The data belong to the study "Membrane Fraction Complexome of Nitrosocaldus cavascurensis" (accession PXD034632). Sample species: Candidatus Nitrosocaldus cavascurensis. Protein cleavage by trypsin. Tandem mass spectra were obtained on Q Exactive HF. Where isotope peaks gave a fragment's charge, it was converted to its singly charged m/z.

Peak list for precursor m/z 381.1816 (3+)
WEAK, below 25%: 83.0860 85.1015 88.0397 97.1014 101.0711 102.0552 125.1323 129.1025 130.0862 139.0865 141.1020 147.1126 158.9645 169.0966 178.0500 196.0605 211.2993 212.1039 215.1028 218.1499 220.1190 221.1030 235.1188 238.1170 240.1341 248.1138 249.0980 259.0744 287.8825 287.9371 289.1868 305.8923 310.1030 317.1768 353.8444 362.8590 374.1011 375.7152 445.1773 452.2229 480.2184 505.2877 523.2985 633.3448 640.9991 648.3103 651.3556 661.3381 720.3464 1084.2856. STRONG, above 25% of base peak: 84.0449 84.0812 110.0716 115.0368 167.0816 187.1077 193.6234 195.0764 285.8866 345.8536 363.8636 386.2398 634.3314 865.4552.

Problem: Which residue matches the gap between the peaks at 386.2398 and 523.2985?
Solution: Difference 137.0587, in line with histidine (H) (residue mass 137.0589).

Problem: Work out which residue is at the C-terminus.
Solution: K, that is, lysine.

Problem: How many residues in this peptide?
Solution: It has 10 residues.

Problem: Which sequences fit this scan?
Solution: EM(+15.99)DVQHPAAK
ID confidence: 99%

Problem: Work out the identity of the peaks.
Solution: y4+ at 386.24; immonium H at 110.07; y8+ at 865.46; immonium E-H2O at 84.04; immonium K-NH3 at 84.08; y4++ at 193.62; y6-NH3+ at 634.33; y1-H2O+ at 129.10; b2-H2O+ at 259.07; y2+ at 218.15; y1-NH3+ at 130.09; y1+ at 147.11; b3-H2O+ at 374.10; y5+ at 523.30; y3+ at 289.19; y6+ at 651.36; a1+ at 102.06; immonium Q at 101.07; internal-PAA at 240.13; y7++ at 375.72; internal-DVQH at 480.22; immonium D at 88.04

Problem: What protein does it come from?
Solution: Thermosome subunit (ths, A0A2K5ANY4), residues 76 to 85.